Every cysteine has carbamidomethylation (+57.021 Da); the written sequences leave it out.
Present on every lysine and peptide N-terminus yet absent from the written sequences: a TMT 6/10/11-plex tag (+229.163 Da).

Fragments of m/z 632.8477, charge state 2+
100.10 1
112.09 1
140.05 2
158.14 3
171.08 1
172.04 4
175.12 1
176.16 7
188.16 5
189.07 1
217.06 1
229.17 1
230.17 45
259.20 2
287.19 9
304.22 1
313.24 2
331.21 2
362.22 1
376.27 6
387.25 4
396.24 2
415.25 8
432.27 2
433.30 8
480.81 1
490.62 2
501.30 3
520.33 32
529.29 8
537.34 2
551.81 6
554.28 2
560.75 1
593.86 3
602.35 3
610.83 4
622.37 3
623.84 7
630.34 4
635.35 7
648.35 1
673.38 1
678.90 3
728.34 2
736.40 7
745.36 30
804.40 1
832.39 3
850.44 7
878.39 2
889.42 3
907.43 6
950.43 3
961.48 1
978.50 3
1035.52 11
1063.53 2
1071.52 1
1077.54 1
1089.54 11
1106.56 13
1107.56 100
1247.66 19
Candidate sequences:
1) GQNTDSGK	confident, 99%
Modified residues: only the fixed ones
Elemental formula: C46[13C]8H91N13[15N]2O19
Bond coverage: 7 of 7
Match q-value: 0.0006
Taxon: Nematostella vectensis
Order not shown by the fragments: none
Matched peaks: 230.17 (tag ion), 259.20 (a1), 287.19 (b1), 376.27 (y1), 387.25 (a2), 415.25 (b2), 433.30 (y2), 501.30 (a3), 520.33 (y3), 529.29 (b3), 623.84 (precursor-H2O++), 630.34 (b4), 635.35 (y4), 728.34 (b5-NH3), 736.40 (y5), 745.36 (b5), 804.40 (a6), 832.39 (b6), 850.44 (y6), 889.42 (b7), 961.48 (y7-NH3), 978.50 (y7)

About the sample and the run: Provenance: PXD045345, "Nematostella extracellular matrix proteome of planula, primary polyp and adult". Biological source: Nematostella vectensis. The sample: material: decellularized mesoglea (extracellular matrix). The proteins were cleaved with trypsin. The mass spectrometer used for acquisition was Q Exactive.